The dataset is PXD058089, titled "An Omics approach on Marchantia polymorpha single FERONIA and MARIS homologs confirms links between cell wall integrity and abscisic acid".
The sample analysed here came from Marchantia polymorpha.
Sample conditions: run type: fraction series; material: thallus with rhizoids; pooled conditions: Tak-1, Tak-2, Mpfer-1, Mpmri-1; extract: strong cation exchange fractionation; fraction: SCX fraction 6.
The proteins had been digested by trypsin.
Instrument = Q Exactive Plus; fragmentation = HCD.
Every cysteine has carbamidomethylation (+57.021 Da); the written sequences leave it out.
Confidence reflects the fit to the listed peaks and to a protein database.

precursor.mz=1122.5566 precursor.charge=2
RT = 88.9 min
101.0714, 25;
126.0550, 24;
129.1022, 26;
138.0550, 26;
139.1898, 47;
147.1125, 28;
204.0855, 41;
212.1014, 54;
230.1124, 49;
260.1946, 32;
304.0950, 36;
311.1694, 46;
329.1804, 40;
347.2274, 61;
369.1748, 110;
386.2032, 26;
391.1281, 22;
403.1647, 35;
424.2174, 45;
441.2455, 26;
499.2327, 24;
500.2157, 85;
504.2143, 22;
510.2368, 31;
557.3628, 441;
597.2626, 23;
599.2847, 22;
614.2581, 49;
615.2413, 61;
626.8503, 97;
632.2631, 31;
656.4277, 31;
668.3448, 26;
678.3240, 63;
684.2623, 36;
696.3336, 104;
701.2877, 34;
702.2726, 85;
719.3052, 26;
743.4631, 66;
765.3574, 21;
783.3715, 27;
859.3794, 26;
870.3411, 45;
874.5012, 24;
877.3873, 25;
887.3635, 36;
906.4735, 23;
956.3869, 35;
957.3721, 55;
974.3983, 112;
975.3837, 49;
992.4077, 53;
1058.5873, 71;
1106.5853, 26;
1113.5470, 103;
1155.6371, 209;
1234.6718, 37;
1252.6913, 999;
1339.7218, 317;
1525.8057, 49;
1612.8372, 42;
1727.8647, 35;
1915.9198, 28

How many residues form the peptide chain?
Number of residues: 21.

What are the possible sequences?
QTVGMDSWSPPPSMSVPLSLK - confident

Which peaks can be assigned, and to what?
101.0714 a1+, 129.1022 y1-H2O+, 147.1125 y1+, 212.1014 b2-H2O+, 230.1124 b2+, 260.1946 y2+, 304.0950 internal-GMD, 311.1694 b3-H2O+, 329.1804 b3+, 347.2274 y3+, 369.1748 b4-NH3+, 386.2032 b4+, 391.1281 internal-GMDS, 403.1647 internal-VGMD, 499.2327 b5-H2O+, 500.2157 b5-NH3+, 510.2368 internal-PPPSM, 557.3628 y5+, 599.2847 internal-PPSMSV, 614.2581 b6-H2O+, 615.2413 b6-NH3+, 626.8503 y12++, 632.2631 b6+, 656.4277 y6+, 701.2877 b7-H2O+, 702.2726 b7-NH3+, 719.3052 b7+, 743.4631 y7+, 874.5012 y8+, 887.3635 b8-H2O+, 974.3983 b9-H2O+, 975.3837 b9-NH3+, 992.4077 b9+, 1058.5873 y10+, 1113.5470 p-H2O++, 1155.6371 y11+, 1234.6718 y12-H2O+, 1252.6913 y12+, 1339.7218 y13+, 1525.8057 y14+, 1612.8372 y15+, 1727.8647 y16+, 1915.9198 y18+

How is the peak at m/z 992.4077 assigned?
Assignment for m/z 992.4077: b9+, i.e. the first 9 residues (QTVGMDSWS), charge 1+.

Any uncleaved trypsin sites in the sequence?
There are none.